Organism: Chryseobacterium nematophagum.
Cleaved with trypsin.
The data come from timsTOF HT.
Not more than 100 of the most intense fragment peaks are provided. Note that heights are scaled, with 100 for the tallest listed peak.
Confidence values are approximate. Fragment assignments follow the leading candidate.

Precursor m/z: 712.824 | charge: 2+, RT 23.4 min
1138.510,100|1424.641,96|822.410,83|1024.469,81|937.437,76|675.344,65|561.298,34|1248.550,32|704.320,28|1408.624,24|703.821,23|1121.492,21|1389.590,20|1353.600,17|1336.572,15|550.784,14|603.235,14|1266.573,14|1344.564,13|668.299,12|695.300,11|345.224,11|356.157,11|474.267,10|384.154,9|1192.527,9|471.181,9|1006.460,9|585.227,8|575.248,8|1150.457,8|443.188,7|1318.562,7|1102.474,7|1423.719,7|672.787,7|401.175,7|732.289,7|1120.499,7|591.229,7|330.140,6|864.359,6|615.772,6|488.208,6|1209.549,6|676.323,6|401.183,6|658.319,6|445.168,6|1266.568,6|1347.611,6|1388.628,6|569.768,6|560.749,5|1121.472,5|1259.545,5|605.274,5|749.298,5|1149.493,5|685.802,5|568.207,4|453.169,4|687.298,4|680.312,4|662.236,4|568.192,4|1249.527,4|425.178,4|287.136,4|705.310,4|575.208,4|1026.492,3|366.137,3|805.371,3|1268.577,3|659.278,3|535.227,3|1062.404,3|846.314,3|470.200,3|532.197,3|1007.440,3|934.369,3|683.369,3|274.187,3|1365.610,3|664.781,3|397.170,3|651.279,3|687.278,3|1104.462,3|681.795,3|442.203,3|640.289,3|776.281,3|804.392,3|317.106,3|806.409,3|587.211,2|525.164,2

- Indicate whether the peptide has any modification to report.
  None to report.

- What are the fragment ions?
  y2 (274.187) | b4 (287.136) | int(NSD) (317.106) | int(SGAN) (330.140) | y3 (345.224) | b5-NH3 (384.154) | b5 (401.175) | b6-H2O (470.200) | b6-NH3 (471.181) | y4 (474.267) | b6 (488.208) | y10-H2O++ (560.749) | y5 (561.298) | b7-H2O (585.227) | b7 (603.235) | y11++ (605.274) | y6-NH3 (658.319) | y13-H2O++ (668.299) | y6 (675.344) | prec-H2O++ (703.821) | prec-H2O++ 13C (704.320) | b8-H2O (732.289) | y7-H2O (804.392) | y7 (822.410) | b9 (864.359) | y8 (937.437) | y9-H2O (1006.460) | y9-NH3 (1007.440) | y9 (1024.469) | b11-H2O (1062.404) | y10-H2O (1120.499) | y10-NH3 (1121.492) | y10 (1138.510) | y11-NH3 (1192.527) | y11 (1209.549) | y12-H2O (1248.550) | y12 (1266.573) | y13-NH3 (1336.572) | y13 (1353.600) | prec (1424.641)

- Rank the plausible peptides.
  1. ASGANSDFNSEAVR (near certain)

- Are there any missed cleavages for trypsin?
  Count: 0.

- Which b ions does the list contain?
  b4, b5, b6, b7 and b9.